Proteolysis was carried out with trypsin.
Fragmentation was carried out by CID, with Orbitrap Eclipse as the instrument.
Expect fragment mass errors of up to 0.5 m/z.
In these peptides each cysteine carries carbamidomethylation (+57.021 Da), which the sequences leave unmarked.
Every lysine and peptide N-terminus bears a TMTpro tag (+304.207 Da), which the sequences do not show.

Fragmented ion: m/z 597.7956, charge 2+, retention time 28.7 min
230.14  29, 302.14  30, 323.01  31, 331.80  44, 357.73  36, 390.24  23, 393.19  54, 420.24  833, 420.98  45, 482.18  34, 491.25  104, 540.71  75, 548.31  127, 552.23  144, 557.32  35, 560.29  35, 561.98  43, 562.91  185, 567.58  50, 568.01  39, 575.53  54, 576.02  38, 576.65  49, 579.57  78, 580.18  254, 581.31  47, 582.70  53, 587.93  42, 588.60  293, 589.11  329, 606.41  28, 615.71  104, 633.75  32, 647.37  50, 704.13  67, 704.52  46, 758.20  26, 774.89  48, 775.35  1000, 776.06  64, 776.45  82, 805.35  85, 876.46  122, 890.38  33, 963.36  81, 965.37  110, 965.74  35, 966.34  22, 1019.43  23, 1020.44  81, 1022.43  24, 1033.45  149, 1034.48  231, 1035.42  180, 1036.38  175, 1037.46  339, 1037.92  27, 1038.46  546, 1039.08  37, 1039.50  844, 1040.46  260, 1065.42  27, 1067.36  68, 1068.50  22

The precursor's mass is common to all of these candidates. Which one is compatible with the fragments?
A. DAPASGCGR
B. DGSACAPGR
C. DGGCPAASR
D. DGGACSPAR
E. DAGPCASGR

Selected: E, DAGPCASGR.

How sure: 99%
Ions assigned:
- y3-NH3, 302.14
- y4, 390.24
- b1, 420.24
- b2, 491.25
- b3, 548.31
- precursor-H2O++, 589.11
- y6, 647.37
- y8, 775.35
- b5, 805.35
- b6, 876.46
- b7, 963.36
- b8, 1020.44